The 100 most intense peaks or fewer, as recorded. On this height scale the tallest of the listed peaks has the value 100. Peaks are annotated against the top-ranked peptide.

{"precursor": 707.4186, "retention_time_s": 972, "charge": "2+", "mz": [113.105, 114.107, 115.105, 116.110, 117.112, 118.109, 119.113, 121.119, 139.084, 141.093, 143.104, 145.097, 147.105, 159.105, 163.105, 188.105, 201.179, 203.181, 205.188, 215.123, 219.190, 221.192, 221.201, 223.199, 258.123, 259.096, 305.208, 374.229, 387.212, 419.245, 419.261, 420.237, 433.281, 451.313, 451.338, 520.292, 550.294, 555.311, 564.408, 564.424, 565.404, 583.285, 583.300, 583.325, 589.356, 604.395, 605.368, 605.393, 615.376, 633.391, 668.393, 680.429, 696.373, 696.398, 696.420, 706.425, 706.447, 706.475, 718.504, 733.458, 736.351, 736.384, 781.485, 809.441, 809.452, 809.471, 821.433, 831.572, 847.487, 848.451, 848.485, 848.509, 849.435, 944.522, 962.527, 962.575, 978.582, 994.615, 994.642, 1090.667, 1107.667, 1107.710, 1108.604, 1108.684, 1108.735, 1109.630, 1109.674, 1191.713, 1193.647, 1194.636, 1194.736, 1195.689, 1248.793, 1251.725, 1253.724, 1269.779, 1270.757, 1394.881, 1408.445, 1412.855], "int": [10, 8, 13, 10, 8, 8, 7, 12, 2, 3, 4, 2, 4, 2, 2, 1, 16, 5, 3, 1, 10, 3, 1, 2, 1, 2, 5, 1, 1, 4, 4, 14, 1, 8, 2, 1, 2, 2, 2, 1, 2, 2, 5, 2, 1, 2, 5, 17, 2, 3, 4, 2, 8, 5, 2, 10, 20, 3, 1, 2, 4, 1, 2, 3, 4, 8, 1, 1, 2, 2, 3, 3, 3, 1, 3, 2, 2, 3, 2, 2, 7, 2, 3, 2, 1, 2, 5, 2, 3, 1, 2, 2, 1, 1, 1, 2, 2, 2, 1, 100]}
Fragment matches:
451.313	y1+
605.393	y3+
831.572	y5+
994.615	y6+
420.237	b1+
583.300	b2+
696.398	b3+
809.471	b4+
555.311	a2+
668.393	a3+
113.105	tag reporter
114.107	tag reporter
115.105	tag reporter
116.110	tag reporter
117.112	tag reporter
118.109	tag reporter
119.113	tag reporter
121.119	tag reporter
Peptide matches:
- (itraq8)-DYIIPGK(itraq8) | 99%
PTMs: an iTRAQ 8-plex tag on the N-terminus and an iTRAQ 8-plex tag on K7
Matched intensity: 30%
Bond coverage: 5 of 6
Observed mass: 1412.823 Da
Order not shown by the fragments: P5-G6

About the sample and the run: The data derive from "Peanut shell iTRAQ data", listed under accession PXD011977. The sample material stems from Arachis hypogaea. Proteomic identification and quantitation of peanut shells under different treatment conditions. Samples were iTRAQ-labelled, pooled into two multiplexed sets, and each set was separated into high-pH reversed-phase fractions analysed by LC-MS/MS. Digestion protease: trypsin. Instrument | TripleTOF 5600.